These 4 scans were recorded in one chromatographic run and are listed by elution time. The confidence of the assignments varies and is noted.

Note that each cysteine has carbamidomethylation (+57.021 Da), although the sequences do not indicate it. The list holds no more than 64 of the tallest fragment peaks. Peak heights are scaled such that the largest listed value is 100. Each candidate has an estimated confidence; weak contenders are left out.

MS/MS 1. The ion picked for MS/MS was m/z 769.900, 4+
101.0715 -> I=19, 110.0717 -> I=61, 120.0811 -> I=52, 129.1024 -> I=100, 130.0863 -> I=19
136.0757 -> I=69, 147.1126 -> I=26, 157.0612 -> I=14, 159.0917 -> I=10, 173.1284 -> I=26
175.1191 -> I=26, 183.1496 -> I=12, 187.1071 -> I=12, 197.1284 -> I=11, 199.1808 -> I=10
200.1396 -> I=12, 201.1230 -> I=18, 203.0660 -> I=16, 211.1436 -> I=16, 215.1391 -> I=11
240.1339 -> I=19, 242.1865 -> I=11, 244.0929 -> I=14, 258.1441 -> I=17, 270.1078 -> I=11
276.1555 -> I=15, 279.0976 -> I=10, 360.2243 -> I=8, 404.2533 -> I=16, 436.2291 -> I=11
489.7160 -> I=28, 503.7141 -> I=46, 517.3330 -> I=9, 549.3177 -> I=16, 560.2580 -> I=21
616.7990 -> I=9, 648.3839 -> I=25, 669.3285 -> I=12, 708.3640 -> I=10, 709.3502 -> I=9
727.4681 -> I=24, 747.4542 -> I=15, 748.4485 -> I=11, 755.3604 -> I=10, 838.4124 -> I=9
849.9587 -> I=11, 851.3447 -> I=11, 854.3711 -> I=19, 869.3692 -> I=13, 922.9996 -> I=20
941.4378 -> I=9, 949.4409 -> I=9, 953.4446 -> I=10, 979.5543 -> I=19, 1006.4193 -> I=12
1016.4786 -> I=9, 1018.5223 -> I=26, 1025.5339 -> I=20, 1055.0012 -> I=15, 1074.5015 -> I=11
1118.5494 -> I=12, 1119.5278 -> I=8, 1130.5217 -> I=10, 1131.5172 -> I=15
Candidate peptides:
- SDVEDHSVHLLFSANRWEQVPLIKEK (0.90)
Measured neutral mass: 3075.571 Da | Residues whose order the peaks leave open: S1-D2, V3-V8, F12-V20, P21-L22
Peak assignments:
101.0715 -> I=19 Q immonium, 110.0717 -> I=61 H immonium, 120.0811 -> I=52 F immonium, 129.1024 -> I=100 y1-H2O, 130.0863 -> I=19 y1-NH3
136.0757 -> I=69 n/a, 147.1126 -> I=26 y1, 157.0612 -> I=14 n/a, 159.0917 -> I=10 W immonium, 173.1284 -> I=26 n/a
175.1191 -> I=26 n/a, 183.1496 -> I=12 n/a, 187.1071 -> I=12 n/a, 197.1284 -> I=11 n/a, 199.1808 -> I=10 n/a
200.1396 -> I=12 n/a, 201.1230 -> I=18 n/a, 203.0660 -> I=16 b2, 211.1436 -> I=16 n/a, 215.1391 -> I=11 n/a
240.1339 -> I=19 n/a, 242.1865 -> I=11 n/a, 244.0929 -> I=14 n/a, 258.1441 -> I=17 y2-H2O, 270.1078 -> I=11 n/a
276.1555 -> I=15 y2, 279.0976 -> I=10 n/a, 360.2243 -> I=8 n/a, 404.2533 -> I=16 y3, 436.2291 -> I=11 n/a
489.7160 -> I=28 n/a, 503.7141 -> I=46 b9 2+, 517.3330 -> I=9 y4, 549.3177 -> I=16 n/a, 560.2580 -> I=21 b10 2+
616.7990 -> I=9 b11 2+, 648.3839 -> I=25 n/a, 669.3285 -> I=12 n/a, 708.3640 -> I=10 n/a, 709.3502 -> I=9 n/a
727.4681 -> I=24 y6, 747.4542 -> I=15 n/a, 748.4485 -> I=11 n/a, 755.3604 -> I=10 n/a, 838.4124 -> I=9 n/a
849.9587 -> I=11 n/a, 851.3447 -> I=11 b8-H2O, 854.3711 -> I=19 n/a, 869.3692 -> I=13 b8, 922.9996 -> I=20 y15 2+
941.4378 -> I=9 n/a, 949.4409 -> I=9 n/a, 953.4446 -> I=10 n/a, 979.5543 -> I=19 y16 2+, 1006.4193 -> I=12 b9
1016.4786 -> I=9 n/a, 1018.5223 -> I=26 n/a, 1025.5339 -> I=20 n/a, 1055.0012 -> I=15 n/a, 1074.5015 -> I=11 n/a
1118.5494 -> I=12 n/a, 1119.5278 -> I=8 n/a, 1130.5217 -> I=10 n/a, 1131.5172 -> I=15 n/a

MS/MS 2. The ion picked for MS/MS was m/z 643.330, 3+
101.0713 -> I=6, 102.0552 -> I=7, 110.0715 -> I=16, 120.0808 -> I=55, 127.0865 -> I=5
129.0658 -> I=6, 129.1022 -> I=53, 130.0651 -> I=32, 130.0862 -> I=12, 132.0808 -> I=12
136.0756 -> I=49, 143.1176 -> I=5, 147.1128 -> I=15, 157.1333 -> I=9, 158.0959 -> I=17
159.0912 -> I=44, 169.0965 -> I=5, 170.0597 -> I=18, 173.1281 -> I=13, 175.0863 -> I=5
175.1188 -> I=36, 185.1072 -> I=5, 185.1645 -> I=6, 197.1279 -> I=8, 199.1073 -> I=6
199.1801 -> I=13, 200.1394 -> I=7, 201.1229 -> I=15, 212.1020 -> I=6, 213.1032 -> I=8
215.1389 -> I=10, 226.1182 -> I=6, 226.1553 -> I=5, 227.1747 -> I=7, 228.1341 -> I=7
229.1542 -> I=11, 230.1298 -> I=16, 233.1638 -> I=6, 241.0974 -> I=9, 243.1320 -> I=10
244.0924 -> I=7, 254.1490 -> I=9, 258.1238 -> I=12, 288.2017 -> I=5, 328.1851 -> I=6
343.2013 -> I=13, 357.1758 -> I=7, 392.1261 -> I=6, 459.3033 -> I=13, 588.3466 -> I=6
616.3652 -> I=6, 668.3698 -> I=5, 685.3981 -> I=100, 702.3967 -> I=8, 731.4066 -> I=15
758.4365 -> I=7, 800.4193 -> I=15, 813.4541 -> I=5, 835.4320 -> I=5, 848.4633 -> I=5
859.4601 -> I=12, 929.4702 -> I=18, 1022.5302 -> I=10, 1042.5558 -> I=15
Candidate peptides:
- WAASLEN(deam)LLEDPEGVKR (0.95)
Measured neutral mass: 1926.968 Da | Residues whose order the peaks leave open: W1-A2, A3-L8, G14-K16
Peak assignments:
101.0713 -> I=6 n/a, 102.0552 -> I=7 E immonium, 110.0715 -> I=16 n/a, 120.0808 -> I=55 n/a, 127.0865 -> I=5 n/a
129.0658 -> I=6 n/a, 129.1022 -> I=53 n/a, 130.0651 -> I=32 n/a, 130.0862 -> I=12 n/a, 132.0808 -> I=12 n/a
136.0756 -> I=49 n/a, 143.1176 -> I=5 n/a, 147.1128 -> I=15 n/a, 157.1333 -> I=9 n/a, 158.0959 -> I=17 n/a
159.0912 -> I=44 W immonium, 169.0965 -> I=5 n/a, 170.0597 -> I=18 n/a, 173.1281 -> I=13 n/a, 175.0863 -> I=5 n/a
175.1188 -> I=36 y1, 185.1072 -> I=5 n/a, 185.1645 -> I=6 n/a, 197.1279 -> I=8 n/a, 199.1073 -> I=6 n/a
199.1801 -> I=13 n/a, 200.1394 -> I=7 n/a, 201.1229 -> I=15 n/a, 212.1020 -> I=6 n/a, 213.1032 -> I=8 n/a
215.1389 -> I=10 n/a, 226.1182 -> I=6 n/a, 226.1553 -> I=5 n/a, 227.1747 -> I=7 n/a, 228.1341 -> I=7 n/a
229.1542 -> I=11 n/a, 230.1298 -> I=16 a2, 233.1638 -> I=6 n/a, 241.0974 -> I=9 n/a, 243.1320 -> I=10 n/a
244.0924 -> I=7 n/a, 254.1490 -> I=9 n/a, 258.1238 -> I=12 b2, 288.2017 -> I=5 n/a, 328.1851 -> I=6 n/a
343.2013 -> I=13 y6 2+, 357.1758 -> I=7 n/a, 392.1261 -> I=6 n/a, 459.3033 -> I=13 y4, 588.3466 -> I=6 y5
616.3652 -> I=6 n/a, 668.3698 -> I=5 y6-NH3, 685.3981 -> I=100 y6, 702.3967 -> I=8 n/a, 731.4066 -> I=15 n/a
758.4365 -> I=7 n/a, 800.4193 -> I=15 y7, 813.4541 -> I=5 n/a, 835.4320 -> I=5 n/a, 848.4633 -> I=5 n/a
859.4601 -> I=12 n/a, 929.4702 -> I=18 y8, 1022.5302 -> I=10 n/a, 1042.5558 -> I=15 y9

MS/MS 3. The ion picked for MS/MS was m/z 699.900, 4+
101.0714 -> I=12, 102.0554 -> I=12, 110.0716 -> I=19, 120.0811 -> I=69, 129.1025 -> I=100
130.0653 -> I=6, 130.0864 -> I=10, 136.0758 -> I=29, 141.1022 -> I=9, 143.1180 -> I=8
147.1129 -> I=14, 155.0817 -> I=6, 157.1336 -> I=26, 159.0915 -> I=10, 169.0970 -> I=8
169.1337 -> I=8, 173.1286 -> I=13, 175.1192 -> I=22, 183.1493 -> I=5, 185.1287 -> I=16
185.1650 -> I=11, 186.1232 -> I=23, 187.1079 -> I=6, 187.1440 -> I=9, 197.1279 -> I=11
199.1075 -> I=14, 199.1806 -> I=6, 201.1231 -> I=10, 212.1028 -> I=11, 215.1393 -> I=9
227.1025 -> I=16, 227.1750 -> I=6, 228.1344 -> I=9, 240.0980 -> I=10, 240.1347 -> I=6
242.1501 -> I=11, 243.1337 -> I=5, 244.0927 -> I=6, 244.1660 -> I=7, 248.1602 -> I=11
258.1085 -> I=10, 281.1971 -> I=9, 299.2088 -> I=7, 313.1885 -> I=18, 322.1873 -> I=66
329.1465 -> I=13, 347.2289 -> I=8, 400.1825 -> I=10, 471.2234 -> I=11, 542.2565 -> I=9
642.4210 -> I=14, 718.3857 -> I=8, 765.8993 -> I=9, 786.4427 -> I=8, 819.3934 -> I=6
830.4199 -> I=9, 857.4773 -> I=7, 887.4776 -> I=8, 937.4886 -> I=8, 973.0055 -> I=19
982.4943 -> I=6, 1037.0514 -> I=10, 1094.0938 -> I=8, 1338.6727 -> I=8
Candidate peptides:
- GKIALQLKATLENITNLRPVGEDFR (0.90)
Measured neutral mass: 2795.571 Da | Residues whose order the peaks leave open: G1-K2, A4-L7, T10-L11, N13-R18, P19-D23
Peak assignments:
101.0714 -> I=12 Q immonium, 102.0554 -> I=12 E immonium, 110.0716 -> I=19 n/a, 120.0811 -> I=69 F immonium, 129.1025 -> I=100 n/a
130.0653 -> I=6 n/a, 130.0864 -> I=10 n/a, 136.0758 -> I=29 n/a, 141.1022 -> I=9 b3-H2O 2+, 143.1180 -> I=8 n/a
147.1129 -> I=14 n/a, 155.0817 -> I=6 n/a, 157.1336 -> I=26 n/a, 159.0915 -> I=10 n/a, 169.0970 -> I=8 b2-NH3
169.1337 -> I=8 n/a, 173.1286 -> I=13 n/a, 175.1192 -> I=22 y1, 183.1493 -> I=5 n/a, 185.1287 -> I=16 n/a
185.1650 -> I=11 n/a, 186.1232 -> I=23 b2, 187.1079 -> I=6 n/a, 187.1440 -> I=9 n/a, 197.1279 -> I=11 n/a
199.1075 -> I=14 n/a, 199.1806 -> I=6 n/a, 201.1231 -> I=10 n/a, 212.1028 -> I=11 n/a, 215.1393 -> I=9 n/a
227.1025 -> I=16 n/a, 227.1750 -> I=6 n/a, 228.1344 -> I=9 n/a, 240.0980 -> I=10 n/a, 240.1347 -> I=6 n/a
242.1501 -> I=11 n/a, 243.1337 -> I=5 n/a, 244.0927 -> I=6 n/a, 244.1660 -> I=7 n/a, 248.1602 -> I=11 n/a
258.1085 -> I=10 n/a, 281.1971 -> I=9 b3-H2O, 299.2088 -> I=7 b3, 313.1885 -> I=18 internal ALQ, 322.1873 -> I=66 y2
329.1465 -> I=13 n/a, 347.2289 -> I=8 n/a, 400.1825 -> I=10 n/a, 471.2234 -> I=11 n/a, 542.2565 -> I=9 n/a
642.4210 -> I=14 n/a, 718.3857 -> I=8 n/a, 765.8993 -> I=9 y13 2+, 786.4427 -> I=8 n/a, 819.3934 -> I=6 y7
830.4199 -> I=9 y14 2+, 857.4773 -> I=7 n/a, 887.4776 -> I=8 n/a, 937.4886 -> I=8 y16 2+, 973.0055 -> I=19 y17 2+
982.4943 -> I=6 n/a, 1037.0514 -> I=10 y18 2+, 1094.0938 -> I=8 n/a, 1338.6727 -> I=8 n/a

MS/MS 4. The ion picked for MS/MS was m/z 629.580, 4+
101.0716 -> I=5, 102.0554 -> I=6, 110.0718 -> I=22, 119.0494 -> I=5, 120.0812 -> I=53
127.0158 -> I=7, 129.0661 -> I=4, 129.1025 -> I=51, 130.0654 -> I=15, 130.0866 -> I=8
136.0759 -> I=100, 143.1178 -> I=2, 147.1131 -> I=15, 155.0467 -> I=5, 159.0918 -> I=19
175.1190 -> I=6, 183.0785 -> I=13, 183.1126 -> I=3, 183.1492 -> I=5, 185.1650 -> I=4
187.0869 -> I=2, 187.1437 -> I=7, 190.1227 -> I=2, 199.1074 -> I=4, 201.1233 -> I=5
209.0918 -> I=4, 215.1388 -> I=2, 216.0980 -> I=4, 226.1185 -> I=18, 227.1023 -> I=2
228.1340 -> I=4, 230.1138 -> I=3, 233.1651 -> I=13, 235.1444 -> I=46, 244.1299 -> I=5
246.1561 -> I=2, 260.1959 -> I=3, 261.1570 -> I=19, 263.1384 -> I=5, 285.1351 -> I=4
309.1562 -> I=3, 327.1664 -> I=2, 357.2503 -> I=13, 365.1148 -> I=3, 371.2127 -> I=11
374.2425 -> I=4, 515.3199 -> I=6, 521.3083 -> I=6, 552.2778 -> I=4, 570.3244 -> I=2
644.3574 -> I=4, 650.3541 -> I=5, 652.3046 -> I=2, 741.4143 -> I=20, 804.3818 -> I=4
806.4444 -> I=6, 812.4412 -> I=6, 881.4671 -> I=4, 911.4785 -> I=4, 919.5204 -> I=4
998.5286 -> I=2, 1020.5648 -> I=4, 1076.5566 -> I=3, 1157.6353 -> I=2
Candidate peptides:
- YVTNKFDTQLFHTIGVEFLNK with an M+1 precursor (0.50)
- YVTN(deam)KFDTQLFHTIGVEFLNK (0.35)
- other (0.15)
Measured neutral mass: 2514.291 Da (M+1 peak)
Peak assignments, assuming the first:
101.0716 -> I=5 Q immonium, 102.0554 -> I=6 E immonium, 110.0718 -> I=22 H immonium, 119.0494 -> I=5 n/a, 120.0812 -> I=53 F immonium
127.0158 -> I=7 n/a, 129.0661 -> I=4 n/a, 129.1025 -> I=51 y1-H2O, 130.0654 -> I=15 n/a, 130.0866 -> I=8 y1-NH3
136.0759 -> I=100 Y immonium, 143.1178 -> I=2 n/a, 147.1131 -> I=15 y1, 155.0467 -> I=5 n/a, 159.0918 -> I=19 n/a
175.1190 -> I=6 n/a, 183.0785 -> I=13 n/a, 183.1126 -> I=3 internal VT-H2O, 183.1492 -> I=5 n/a, 185.1650 -> I=4 n/a
187.0869 -> I=2 n/a, 187.1437 -> I=7 internal TI-CO, 190.1227 -> I=2 n/a, 199.1074 -> I=4 n/a, 201.1233 -> I=5 internal VT
209.0918 -> I=4 n/a, 215.1388 -> I=2 internal TI, 216.0980 -> I=4 internal TN, 226.1185 -> I=18 n/a, 227.1023 -> I=2 n/a
228.1340 -> I=4 internal LN, 230.1138 -> I=3 internal TQ, 233.1651 -> I=13 n/a, 235.1444 -> I=46 a2, 244.1299 -> I=5 y2-NH3
246.1561 -> I=2 n/a, 260.1959 -> I=3 n/a, 261.1570 -> I=19 y2, 263.1384 -> I=5 b2, 285.1351 -> I=4 internal FH
309.1562 -> I=3 n/a, 327.1664 -> I=2 n/a, 357.2503 -> I=13 n/a, 365.1148 -> I=3 n/a, 371.2127 -> I=11 n/a
374.2425 -> I=4 y3, 515.3199 -> I=6 n/a, 521.3083 -> I=6 y4, 552.2778 -> I=4 n/a, 570.3244 -> I=2 y10-H2O 2+
644.3574 -> I=4 n/a, 650.3541 -> I=5 y5, 652.3046 -> I=2 n/a, 741.4143 -> I=20 n/a, 804.3818 -> I=4 n/a
806.4444 -> I=6 y7, 812.4412 -> I=6 n/a, 881.4671 -> I=4 y15 2+, 911.4785 -> I=4 n/a, 919.5204 -> I=4 y8
998.5286 -> I=2 n/a, 1020.5648 -> I=4 y9, 1076.5566 -> I=3 n/a, 1157.6353 -> I=2 y10

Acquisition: Taxon: Homo sapiens. Conditions of this sample: material: primary fibroblasts; treatment: interleukin 1-beta; extract: cytoplasmic fraction; method: Q Exactive, data-dependent, label-free. The digest was prepared with trypsin. Spectra were acquired by HCD fragmentation.